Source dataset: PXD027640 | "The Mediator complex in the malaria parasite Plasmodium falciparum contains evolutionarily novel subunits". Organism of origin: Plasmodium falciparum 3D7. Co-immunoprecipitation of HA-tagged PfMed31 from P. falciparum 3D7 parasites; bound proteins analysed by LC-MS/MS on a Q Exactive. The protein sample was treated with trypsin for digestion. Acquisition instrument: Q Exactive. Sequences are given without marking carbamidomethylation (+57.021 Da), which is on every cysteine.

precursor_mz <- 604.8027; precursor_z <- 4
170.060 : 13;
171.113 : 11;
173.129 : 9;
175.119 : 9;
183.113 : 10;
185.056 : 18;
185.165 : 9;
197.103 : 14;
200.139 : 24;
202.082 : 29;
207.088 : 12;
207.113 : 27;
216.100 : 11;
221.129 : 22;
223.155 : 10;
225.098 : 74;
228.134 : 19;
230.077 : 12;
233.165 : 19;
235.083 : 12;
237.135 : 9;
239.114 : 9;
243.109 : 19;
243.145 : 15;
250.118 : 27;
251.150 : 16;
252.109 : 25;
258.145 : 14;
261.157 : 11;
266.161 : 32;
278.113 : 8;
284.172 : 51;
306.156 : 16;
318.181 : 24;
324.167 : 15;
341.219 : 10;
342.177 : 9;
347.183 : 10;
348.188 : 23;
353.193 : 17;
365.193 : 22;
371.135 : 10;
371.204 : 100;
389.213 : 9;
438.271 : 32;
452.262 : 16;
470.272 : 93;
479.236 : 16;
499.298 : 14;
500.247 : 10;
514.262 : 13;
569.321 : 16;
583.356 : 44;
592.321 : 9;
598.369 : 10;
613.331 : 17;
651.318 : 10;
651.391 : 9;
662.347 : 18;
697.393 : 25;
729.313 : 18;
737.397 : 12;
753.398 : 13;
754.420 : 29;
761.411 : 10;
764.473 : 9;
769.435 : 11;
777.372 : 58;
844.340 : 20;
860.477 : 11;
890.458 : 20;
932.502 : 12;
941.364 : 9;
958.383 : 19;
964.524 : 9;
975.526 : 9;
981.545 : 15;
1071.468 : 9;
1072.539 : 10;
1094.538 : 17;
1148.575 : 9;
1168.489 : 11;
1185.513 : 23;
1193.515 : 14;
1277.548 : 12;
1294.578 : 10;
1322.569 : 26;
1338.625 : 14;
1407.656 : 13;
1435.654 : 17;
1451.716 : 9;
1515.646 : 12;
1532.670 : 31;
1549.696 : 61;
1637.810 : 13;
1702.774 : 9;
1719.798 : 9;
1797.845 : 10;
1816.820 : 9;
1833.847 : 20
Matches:
1. KNEQNDDNLNHLNLGNLVSHK, 99%
Modifications: none
Molecular formula: C100H162N34O36
Calculated mass: 2415.1891 Da
Cleavages seen: 16 of 20
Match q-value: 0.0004
Taxon: Plasmodium falciparum
Stretches of unproven order: K1-N2, E3-Q4, N5-D6, H20-K21
Peak assignments:
y2	284.172
y3	371.204
y4	470.272
y5	583.356
y6	697.393
y7	754.420
y9	981.545
b2	243.145
b4	500.247
b6	729.313
b7	844.340
b8	958.383
b9	1071.468
b10	1185.513
b11	1322.569
b12	1435.654
b13	1549.696
b15	1719.798
b16	1833.847
y2-18	266.161
y3-18	353.193
y4-18	452.262
y7-17	737.397
y9-17	964.524
b8-17	941.364
b10-17	1168.489
b13-17	1532.670
b15-17	1702.774
b16-17	1816.820
a11	1294.578
a12	1407.656
int(VSH-18)	306.156
int(VSH)	324.167
int(LNL)	341.219
int(NLN)	342.177
int(LNH)	365.193
int(NLNH)	479.236